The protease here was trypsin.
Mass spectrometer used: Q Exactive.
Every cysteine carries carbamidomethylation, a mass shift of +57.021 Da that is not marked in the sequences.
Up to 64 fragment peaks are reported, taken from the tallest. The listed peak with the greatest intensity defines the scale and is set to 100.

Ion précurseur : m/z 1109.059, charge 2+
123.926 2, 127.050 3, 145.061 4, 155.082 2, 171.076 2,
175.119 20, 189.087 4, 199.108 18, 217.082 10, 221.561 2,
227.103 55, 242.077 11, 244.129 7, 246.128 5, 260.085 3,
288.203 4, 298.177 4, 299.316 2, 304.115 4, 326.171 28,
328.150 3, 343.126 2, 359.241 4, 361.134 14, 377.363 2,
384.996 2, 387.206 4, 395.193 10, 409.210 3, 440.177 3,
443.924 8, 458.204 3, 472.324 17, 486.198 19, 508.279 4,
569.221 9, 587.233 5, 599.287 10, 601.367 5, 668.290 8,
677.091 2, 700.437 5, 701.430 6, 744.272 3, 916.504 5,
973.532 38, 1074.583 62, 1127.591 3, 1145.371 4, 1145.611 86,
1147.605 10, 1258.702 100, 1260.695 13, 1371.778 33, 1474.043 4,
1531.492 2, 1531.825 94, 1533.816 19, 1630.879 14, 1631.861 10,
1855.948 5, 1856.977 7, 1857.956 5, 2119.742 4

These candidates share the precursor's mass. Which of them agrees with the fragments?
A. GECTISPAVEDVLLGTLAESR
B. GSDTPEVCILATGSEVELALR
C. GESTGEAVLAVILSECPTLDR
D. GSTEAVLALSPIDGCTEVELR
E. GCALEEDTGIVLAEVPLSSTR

Choice B (GSDTPEVCILATGSEVELALR).

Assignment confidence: firm
Peak annotations:
127.050 b2-H2O
145.061 b2
175.119 y1
189.087 internal DT-CO
199.108 internal TP
217.082 internal DT
227.103 internal PE
242.077 b3-H2O
260.085 b3
288.203 y2
304.115 internal SDT
326.171 internal PEV
328.150 internal TPE
343.126 b4-H2O
359.241 y3
361.134 b4
387.206 internal CIL
440.177 b5-H2O
472.324 y4
486.198 internal PEVC
569.221 b6-H2O
587.233 b6
599.287 internal PEVCI
601.367 y5
668.290 b7-H2O
700.437 y6
916.504 y8
973.532 y9
1074.583 y10
1145.611 y11
1258.702 y12
1371.778 y13
1531.825 y14
1630.879 y15
1856.977 y17